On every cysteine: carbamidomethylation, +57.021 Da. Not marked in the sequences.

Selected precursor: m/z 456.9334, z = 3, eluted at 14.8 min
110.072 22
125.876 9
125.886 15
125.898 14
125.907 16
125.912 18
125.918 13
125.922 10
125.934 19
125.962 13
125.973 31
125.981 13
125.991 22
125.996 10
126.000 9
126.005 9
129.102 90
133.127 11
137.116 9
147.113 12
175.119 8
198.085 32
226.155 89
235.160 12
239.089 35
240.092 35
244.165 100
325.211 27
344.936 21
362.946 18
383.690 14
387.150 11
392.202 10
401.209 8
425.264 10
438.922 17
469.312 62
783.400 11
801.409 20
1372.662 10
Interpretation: KGKPSSDTVPKPK
Assignment confidence: 90%
Modified residues: none | Formula: C60H105N17O19 | Monoisotopic mass: 1367.7773 Da | Protein's organism: Homo sapiens
Fragment assignments:
y1: 147.113
y2: 244.165
y4: 469.312
y4^2: 235.160
b8: 801.409
b8^2: 401.209
y1-18: 129.102
y2-18: 226.155
b8-18: 783.400
b8-18^2: 392.202
PSSD internal: 387.150

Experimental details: The sample was sourced from Homo sapiens. Conditions of this sample: strain: Daudi; material: Burkitt lymphoma cells; extract: phosphotyrosine enrichment; method: Q Exactive LC-MS/MS. Digestion protease: trypsin. Fragmented by HCD.